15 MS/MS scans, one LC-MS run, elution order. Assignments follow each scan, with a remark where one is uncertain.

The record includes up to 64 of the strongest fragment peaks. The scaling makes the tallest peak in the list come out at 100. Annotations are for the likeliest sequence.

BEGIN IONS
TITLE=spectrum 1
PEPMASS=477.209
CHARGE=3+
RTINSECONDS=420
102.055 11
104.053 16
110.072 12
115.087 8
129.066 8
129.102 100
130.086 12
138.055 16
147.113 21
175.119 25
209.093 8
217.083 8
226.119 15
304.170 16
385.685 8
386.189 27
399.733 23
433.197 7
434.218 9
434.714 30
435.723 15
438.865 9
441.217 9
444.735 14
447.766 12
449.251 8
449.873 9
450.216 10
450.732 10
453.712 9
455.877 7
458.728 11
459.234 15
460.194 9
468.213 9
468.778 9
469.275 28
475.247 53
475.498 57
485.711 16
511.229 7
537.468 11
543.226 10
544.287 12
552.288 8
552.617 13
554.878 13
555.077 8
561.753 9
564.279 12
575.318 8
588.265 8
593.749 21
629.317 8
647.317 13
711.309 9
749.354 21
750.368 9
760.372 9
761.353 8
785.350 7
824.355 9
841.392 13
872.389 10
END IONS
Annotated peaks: 175.119 [y1], 485.711 [y10^2], 872.389 [b11-H2O], 824.355 [y8-H2O], 588.265 [b7], 785.350 [y7]
Suggested sequence: IGDSSGAGSASSDYR
Certainty: 45%
Not ruled out: none

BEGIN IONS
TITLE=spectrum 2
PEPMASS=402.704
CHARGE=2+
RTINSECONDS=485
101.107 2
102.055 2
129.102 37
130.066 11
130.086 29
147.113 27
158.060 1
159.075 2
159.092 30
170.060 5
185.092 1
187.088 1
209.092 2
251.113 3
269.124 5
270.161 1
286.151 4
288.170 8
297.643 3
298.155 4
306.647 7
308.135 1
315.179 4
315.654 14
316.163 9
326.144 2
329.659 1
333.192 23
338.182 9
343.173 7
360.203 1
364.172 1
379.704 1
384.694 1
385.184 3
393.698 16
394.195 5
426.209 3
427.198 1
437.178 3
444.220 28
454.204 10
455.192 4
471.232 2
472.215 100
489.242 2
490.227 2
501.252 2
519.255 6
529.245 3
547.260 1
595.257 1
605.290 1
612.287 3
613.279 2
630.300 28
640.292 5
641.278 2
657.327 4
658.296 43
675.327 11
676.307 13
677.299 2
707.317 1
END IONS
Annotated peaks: nothing assigned
Suggested sequence: unassigned

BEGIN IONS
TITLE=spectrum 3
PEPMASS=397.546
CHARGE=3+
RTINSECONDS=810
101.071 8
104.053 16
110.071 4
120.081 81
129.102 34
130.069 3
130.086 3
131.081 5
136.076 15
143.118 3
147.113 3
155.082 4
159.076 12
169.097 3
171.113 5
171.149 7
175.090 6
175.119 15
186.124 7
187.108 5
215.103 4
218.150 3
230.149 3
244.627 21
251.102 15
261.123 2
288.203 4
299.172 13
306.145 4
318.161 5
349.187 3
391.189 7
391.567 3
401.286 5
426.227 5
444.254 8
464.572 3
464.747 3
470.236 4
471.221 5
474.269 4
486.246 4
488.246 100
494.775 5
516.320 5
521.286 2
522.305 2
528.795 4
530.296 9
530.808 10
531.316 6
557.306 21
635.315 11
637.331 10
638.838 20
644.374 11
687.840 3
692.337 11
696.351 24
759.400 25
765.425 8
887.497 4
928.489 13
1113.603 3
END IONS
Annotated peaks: nothing assigned
Suggested sequence: no peptide assigned
A peptide near this m/z would explain some peaks: VVDYGKYKYQQAK, charge 4, m/z 398.21; its peaks: 147.113 [y1], 218.150 [y2], 474.269 [y4], 637.331 [y5], 765.425 [y6], 928.489 [y7], 1113.603 [y9]

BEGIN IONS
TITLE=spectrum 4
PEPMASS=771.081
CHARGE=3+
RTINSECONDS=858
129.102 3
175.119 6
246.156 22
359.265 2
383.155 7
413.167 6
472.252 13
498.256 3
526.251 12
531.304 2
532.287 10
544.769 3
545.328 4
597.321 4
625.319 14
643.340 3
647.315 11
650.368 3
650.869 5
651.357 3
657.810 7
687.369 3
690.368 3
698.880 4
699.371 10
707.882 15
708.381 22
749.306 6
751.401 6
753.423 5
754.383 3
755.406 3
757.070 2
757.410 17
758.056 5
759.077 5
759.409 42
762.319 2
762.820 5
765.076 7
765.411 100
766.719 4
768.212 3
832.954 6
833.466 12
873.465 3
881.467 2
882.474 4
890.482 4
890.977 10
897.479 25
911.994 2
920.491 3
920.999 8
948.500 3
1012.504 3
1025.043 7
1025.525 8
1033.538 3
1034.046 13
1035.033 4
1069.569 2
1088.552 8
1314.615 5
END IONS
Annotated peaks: nothing assigned
Suggested sequence: unassigned

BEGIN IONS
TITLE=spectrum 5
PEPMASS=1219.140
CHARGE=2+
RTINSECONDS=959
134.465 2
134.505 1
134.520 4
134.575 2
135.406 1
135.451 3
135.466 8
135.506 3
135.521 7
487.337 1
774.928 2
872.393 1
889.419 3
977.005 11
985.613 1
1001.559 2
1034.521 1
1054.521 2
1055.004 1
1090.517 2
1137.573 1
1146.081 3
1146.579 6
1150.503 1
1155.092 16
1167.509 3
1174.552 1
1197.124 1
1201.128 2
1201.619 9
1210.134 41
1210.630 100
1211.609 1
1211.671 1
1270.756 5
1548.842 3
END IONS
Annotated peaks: nothing assigned
Suggested sequence: no reliable match

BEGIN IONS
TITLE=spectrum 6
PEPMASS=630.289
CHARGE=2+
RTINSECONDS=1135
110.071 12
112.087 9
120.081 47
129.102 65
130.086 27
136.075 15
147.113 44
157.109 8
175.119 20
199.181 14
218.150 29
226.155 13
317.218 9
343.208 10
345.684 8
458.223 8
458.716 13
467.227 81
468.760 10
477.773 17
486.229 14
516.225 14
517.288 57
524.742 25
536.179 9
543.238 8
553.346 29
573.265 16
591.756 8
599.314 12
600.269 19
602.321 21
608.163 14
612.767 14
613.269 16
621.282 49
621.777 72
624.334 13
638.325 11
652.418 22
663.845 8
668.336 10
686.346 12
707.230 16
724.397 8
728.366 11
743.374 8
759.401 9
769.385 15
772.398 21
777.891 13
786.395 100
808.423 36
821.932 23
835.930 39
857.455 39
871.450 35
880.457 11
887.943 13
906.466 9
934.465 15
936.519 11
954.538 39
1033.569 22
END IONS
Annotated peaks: nothing assigned
Suggested sequence: no peptide assigned
A peptide near this m/z would explain some peaks: REEALSTFPGRTPEVAK, charge 3, m/z 630.00; its peaks: 147.113 [y1], 218.150 [y2], 317.218 [y3], 486.229 [b4], 599.314 [b5], 686.346 [b6], 934.465 [b8], 954.538 [y9]

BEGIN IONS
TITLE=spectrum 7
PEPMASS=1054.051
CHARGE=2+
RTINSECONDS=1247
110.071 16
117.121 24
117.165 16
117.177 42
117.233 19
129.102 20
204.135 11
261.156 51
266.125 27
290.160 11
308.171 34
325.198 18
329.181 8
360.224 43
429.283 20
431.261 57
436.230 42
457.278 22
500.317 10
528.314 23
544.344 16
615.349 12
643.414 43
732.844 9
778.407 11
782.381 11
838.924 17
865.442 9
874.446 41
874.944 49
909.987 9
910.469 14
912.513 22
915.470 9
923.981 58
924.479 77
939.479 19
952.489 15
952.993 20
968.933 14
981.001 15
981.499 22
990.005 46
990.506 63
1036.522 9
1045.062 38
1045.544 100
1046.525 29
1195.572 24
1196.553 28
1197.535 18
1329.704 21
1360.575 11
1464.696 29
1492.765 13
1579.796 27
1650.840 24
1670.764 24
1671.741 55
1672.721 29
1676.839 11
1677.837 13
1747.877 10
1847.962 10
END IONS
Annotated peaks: nothing assigned
Suggested sequence: unassigned

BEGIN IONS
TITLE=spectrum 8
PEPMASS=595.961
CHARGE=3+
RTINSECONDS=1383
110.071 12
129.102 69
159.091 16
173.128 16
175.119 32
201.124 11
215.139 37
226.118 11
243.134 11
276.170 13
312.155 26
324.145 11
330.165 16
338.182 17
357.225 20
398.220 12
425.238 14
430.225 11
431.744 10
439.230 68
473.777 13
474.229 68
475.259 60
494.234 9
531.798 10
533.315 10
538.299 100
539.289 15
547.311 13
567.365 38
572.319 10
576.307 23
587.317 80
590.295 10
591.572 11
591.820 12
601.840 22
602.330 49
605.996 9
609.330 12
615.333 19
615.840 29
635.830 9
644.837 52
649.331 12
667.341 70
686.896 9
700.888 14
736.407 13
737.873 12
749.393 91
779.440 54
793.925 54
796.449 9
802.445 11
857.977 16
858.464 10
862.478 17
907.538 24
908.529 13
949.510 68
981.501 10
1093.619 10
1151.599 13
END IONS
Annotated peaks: nothing assigned
Suggested sequence: no peptide assigned
A peptide near this m/z would explain some peaks: SLRPLPDKWHGLADKEVTYR, charge 4, m/z 596.07; its peaks: 175.119 [y1], 201.124 [b2], 338.182 [y2], 357.225 [b3], 439.230 [y3], 538.299 [y4], 567.365 [b5], 667.341 [y5], 779.440 [b7], 907.538 [b8], 981.501 [y8], 1093.619 [b9], 1151.599 [y10]

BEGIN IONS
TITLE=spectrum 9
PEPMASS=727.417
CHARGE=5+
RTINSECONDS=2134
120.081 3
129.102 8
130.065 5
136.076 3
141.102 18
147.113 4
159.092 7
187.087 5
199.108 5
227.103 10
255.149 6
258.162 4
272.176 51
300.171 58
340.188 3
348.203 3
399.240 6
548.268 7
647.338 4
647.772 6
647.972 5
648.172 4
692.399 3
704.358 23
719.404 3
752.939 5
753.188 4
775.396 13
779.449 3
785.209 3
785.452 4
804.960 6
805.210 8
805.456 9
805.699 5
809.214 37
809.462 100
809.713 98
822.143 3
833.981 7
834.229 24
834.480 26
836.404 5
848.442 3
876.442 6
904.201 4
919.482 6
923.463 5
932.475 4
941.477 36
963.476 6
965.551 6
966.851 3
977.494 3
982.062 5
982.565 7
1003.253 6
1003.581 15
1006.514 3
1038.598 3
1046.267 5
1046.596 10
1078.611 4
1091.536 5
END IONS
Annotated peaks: nothing assigned
Suggested sequence: not identified
A peptide near this m/z would explain some peaks: WIPIHWGSLGASTAGVSDAQK, charge 3, m/z 727.71; its peaks: 147.113 [y1], 300.171 [b2], 548.268 [y5], 647.338 [y6], 704.358 [y7], 775.396 [y8], 876.442 [y9], 963.476 [y10], 977.494 [b8], 1091.536 [y12]

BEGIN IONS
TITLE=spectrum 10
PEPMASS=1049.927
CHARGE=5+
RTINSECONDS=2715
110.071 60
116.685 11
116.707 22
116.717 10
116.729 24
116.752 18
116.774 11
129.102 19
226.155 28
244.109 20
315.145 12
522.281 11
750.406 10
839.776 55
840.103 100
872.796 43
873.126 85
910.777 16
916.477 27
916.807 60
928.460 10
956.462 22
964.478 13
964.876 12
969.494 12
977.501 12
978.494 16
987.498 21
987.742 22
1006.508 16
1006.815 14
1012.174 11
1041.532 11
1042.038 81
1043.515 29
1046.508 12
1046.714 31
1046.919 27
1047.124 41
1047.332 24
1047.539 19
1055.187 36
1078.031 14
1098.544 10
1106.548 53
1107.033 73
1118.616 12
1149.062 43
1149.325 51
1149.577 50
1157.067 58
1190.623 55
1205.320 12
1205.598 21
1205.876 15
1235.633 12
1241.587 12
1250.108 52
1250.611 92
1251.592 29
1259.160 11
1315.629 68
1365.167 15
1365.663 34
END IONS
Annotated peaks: nothing assigned
Suggested sequence: unassigned

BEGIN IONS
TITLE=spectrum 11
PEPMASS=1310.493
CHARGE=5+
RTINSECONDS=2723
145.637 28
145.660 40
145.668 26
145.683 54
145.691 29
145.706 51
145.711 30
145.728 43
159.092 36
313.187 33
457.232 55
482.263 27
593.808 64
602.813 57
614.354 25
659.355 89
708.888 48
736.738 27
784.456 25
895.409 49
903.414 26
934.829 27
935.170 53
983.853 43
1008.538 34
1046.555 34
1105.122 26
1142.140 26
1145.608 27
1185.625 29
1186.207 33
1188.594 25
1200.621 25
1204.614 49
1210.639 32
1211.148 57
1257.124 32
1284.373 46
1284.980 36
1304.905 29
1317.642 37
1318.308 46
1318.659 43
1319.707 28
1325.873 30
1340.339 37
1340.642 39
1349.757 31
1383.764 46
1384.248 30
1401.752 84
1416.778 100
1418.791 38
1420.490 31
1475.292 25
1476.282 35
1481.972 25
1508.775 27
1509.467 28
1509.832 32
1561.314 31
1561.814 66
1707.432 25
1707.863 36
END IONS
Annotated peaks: nothing assigned
Suggested sequence: not identified

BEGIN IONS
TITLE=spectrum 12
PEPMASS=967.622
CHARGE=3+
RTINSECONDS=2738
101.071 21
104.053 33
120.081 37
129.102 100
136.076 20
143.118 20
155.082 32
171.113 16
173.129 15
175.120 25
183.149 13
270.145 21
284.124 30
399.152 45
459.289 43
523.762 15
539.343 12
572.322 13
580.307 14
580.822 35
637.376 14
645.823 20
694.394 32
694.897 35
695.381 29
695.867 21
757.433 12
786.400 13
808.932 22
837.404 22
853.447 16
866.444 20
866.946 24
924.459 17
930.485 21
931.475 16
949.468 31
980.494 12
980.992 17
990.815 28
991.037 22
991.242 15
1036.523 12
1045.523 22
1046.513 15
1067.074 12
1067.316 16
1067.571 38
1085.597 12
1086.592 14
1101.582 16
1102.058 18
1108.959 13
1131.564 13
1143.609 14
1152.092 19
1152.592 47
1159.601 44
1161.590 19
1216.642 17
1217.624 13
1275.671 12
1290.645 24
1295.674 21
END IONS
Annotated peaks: nothing assigned
Suggested sequence: unassigned

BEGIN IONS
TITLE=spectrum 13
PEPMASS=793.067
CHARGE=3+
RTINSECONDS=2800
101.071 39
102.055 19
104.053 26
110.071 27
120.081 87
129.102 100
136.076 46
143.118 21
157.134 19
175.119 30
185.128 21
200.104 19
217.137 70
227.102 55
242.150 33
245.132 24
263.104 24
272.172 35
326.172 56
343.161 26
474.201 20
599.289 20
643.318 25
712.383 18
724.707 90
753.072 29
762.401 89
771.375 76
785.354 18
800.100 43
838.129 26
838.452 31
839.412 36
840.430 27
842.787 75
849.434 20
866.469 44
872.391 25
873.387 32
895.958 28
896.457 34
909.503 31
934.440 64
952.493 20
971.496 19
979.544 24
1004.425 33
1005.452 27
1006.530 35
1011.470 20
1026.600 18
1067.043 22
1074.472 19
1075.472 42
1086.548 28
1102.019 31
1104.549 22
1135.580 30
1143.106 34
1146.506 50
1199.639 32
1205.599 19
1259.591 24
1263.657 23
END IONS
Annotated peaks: nothing assigned
Suggested sequence: unassigned

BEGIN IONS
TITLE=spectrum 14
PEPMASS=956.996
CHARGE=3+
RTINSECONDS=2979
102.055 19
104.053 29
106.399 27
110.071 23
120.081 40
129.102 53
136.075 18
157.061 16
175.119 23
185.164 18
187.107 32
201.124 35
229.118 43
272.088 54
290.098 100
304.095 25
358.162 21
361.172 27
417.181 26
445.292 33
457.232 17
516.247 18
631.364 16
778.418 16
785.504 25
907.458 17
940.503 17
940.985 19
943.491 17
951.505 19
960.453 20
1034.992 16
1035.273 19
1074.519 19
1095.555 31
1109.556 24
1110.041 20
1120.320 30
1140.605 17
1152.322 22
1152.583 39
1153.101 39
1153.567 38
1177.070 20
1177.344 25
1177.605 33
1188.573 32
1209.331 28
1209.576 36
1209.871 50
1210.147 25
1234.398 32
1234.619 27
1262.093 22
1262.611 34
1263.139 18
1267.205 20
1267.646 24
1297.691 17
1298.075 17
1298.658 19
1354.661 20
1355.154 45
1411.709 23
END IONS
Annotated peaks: nothing assigned
Suggested sequence: unknown

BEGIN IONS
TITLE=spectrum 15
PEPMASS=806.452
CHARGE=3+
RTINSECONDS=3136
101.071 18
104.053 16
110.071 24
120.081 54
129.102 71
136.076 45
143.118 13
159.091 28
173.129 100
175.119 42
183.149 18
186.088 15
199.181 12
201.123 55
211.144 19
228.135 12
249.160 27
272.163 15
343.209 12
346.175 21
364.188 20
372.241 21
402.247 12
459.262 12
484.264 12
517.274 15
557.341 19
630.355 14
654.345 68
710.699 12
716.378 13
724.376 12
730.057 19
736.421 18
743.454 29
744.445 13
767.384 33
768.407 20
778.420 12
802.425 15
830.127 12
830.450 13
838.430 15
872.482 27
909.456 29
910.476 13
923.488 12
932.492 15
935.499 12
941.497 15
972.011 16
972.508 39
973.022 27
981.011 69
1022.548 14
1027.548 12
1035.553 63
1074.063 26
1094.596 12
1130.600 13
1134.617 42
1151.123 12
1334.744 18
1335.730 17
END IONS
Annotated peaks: nothing assigned
Suggested sequence: unknown

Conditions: Taxon: Akkermansia muciniphila ATCC BAA-835. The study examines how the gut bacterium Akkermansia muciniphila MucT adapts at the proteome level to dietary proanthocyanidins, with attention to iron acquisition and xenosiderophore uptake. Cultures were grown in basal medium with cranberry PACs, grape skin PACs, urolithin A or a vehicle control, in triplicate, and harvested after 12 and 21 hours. Recorded for this sample: strain: MucT (ATCC BAA-835); material: cells; medium: basal medium; treatment: vehicle control; time: 12 h. The sample was digested using trypsin. The peptide ions were fragmented by HCD; the mass spectrometer was Orbitrap Exploris 480.